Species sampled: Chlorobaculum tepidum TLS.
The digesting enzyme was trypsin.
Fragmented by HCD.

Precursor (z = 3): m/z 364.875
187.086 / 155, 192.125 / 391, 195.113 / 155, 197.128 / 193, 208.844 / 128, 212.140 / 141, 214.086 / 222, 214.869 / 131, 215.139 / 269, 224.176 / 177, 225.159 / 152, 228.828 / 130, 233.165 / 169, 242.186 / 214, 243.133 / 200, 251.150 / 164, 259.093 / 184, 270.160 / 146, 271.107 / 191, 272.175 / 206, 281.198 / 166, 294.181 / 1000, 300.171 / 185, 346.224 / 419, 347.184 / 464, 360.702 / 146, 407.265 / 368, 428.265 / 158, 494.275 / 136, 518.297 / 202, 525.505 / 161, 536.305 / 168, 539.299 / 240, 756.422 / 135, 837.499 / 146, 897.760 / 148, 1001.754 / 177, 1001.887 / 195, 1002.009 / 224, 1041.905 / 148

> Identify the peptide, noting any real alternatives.
* KLWEELFK | very high, 99%

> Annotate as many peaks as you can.
224.176 → b2-H2O+
225.159 → b2-NH3+
242.186 → b2+
294.181 → y2+
407.265 → y3+
428.265 → b3+
518.297 → y4-H2O+
536.305 → y4+
539.299 → b4-H2O+

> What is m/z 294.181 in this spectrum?
That's y2+ at m/z 294.181, in other words the last 2 residues (FK), charge 1+.